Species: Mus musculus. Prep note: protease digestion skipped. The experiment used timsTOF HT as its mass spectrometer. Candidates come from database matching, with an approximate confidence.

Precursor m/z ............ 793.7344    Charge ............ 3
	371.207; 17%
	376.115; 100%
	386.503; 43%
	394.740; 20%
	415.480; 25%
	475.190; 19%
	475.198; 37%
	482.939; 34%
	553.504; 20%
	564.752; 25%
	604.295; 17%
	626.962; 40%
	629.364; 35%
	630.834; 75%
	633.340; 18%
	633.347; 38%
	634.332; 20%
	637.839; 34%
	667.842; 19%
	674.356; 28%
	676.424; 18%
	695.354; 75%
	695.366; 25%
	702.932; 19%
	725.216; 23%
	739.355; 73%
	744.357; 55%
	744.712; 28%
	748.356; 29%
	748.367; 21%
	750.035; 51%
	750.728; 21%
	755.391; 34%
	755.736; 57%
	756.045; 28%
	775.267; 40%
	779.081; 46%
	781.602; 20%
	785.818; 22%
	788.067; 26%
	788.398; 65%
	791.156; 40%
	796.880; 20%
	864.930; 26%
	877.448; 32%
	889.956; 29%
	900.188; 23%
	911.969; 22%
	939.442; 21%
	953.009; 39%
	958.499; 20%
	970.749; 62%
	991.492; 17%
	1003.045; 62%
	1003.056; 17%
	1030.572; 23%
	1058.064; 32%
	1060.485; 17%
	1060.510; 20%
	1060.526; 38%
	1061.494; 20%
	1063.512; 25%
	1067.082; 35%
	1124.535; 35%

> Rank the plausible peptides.
DMEVKVQKSSKELEDMNQKL
P(correct): 99%
Runners-up: none close

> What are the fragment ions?
633.340 → y5
748.367 → y6
667.842 → y11++
953.009 → y16++
1067.082 → y18++
755.391 → y19+++
376.115 → b3
475.190 → b4
958.499 → b8
630.834 → b11++
695.354 → b12++
939.442 → b16++
1060.510 → b18++
1124.535 → b19++
1058.064 → y18-H2O++
864.930 → b15-H2O++
788.067 → prec-NH3+++
371.207 → internal NQK
788.398 → prec-NH3+++ isotope